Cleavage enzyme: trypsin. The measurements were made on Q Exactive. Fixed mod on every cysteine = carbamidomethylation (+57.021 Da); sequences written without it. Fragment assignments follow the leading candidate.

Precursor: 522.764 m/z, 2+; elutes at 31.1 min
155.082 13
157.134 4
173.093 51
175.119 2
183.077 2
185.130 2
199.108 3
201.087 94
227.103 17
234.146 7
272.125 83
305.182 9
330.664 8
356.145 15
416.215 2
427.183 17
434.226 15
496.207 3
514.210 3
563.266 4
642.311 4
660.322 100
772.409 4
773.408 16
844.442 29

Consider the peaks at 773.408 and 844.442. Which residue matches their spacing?
Observed 71.034, residue mass 71.037, matched to alanine (A).

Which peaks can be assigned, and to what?
m/z 157.134: int. AL-CO
m/z 173.093: a2
m/z 183.077: b2-H2O
m/z 185.130: int. AL
m/z 199.108: int. PE-CO
m/z 201.087: b2
m/z 227.103: int. PE
m/z 234.146: y2
m/z 272.125: b3
m/z 305.182: y3
m/z 330.664: y6++
m/z 356.145: int. PEE
m/z 416.215: y4-H2O
m/z 427.183: int. PEEA
m/z 434.226: y4
m/z 563.266: y5
m/z 642.311: y6-H2O
m/z 660.322: y6
m/z 773.408: y7
m/z 844.442: y8

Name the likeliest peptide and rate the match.
AEALPEEASK 99%

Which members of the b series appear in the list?
b2 and b3.